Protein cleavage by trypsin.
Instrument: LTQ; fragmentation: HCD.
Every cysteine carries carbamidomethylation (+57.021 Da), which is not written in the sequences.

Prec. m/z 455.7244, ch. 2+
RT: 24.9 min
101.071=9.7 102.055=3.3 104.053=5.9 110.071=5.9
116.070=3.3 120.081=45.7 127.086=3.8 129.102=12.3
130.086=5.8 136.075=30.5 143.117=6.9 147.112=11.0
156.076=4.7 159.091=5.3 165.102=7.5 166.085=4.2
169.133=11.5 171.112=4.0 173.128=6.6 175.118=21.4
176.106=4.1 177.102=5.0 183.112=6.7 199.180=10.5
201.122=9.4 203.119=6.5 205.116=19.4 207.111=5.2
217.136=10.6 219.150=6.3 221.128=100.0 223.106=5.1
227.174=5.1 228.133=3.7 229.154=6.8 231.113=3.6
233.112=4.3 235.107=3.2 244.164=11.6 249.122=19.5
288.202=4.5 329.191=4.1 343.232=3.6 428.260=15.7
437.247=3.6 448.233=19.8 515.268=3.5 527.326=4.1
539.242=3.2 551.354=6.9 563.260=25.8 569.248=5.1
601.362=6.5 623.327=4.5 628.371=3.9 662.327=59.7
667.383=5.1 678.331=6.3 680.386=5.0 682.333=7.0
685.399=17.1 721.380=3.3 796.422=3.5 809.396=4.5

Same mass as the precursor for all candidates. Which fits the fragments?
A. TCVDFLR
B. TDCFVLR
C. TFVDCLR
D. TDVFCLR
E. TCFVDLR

The answer is C. b and y ions with a match: 3 for A, 3 for B, 7 for C, 4 for D and 3 for E.

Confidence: 0.99
Peak annotations: 120.081 -> immonium F | 175.118 -> y1 | 221.128 -> a2 | 231.113 -> b2-H2O | 249.122 -> b2 | 288.202 -> y2 | 448.233 -> y3 | 563.260 -> y4 | 662.327 -> y5 | 809.396 -> y6